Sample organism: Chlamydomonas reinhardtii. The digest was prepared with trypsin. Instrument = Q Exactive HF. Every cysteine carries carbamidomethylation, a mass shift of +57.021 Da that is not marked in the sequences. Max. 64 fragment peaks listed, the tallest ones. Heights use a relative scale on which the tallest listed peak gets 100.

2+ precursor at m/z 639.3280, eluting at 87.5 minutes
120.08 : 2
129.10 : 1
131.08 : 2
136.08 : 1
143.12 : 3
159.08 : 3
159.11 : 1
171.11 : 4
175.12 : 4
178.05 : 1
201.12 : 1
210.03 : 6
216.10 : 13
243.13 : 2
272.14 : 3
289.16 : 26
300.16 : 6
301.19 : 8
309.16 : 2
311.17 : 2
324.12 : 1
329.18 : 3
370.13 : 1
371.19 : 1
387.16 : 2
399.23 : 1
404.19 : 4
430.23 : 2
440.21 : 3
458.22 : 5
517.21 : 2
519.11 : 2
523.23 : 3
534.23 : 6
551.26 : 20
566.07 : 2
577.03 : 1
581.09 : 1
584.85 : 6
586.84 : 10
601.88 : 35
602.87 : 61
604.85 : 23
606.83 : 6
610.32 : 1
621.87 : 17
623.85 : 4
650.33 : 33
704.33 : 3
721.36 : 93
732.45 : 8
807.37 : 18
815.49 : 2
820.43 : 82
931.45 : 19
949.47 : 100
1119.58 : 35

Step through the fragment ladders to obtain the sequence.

The 2+ precursor at m/z 639.3280 corresponds to a neutral mass of 1276.641 Da.

y series, C-terminal residue first, counted from water plus a proton (19.018):
y1 175.12: +156.10 = R
y2 289.16: +114.04 = N
y3 404.19: +115.03 = D
y4 551.26: +147.07 = F
y5 650.33: +99.07 = V
y6 721.36: +71.03 = A
y7 820.43: +99.07 = V
y8 949.47: +129.04 = E
y10 1119.58: +170.11 = tentatively A + V, or G + L/I, order unknown
From the last y ion to the whole peptide (MH+): 158.07 = tentatively A + S, or G + T, order unknown

b series, read from the N-terminus, starting from a proton (1.007):
b2 159.08: +158.07 = tentatively A + S, or G + T, order unknown
b3 216.10: +57.02 = G
b4 329.18: +113.08 = L/I
b5 458.22: +129.04 = E

These steps get as far as <gap 158.07>GLEVAVFDNR, leaving the gaps open. Mass does not tell L from I, so L stands for either.

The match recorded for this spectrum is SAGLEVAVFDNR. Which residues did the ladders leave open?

SA accounts for the 158.07 gap (calc. 158.069).
The whole peptide comes to 1276.641 Da, against 1276.641 measured.

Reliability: very strong
Peak assignments:
* 175.12 = y1 +R
* 289.16 = y2 +N
* 404.19 = y3 +D
* 551.26 = y4 +F
* 650.33 = y5 +V
* 721.36 = y6 +A
* 820.43 = y7 +V
* 949.47 = y8 +E
* 1119.58 = y10 +GL
* 159.08 = b2 +SA
* 216.10 = b3 +G
* 329.18 = b4 +L
* 458.22 = b5 +E
* 272.14 = y2-NH3
* 387.16 = y3-NH3
* 534.23 = y4-NH3
* 704.33 = y6-NH3
* 931.45 = y8-H2O
* 311.17 = b4-H2O
* 440.21 = b5-H2O
* 610.32 = b7-H2O
* 131.08 = a2
* 301.19 = a4
* 430.23 = a5
* 143.12 = int. GL-CO
* 171.11 = int. GL
* 243.13 = int. LE
* 300.16 = int. GLE
* 371.19 = int. AGLE
* 399.23 = int. GLEV
* 120.08 = imm F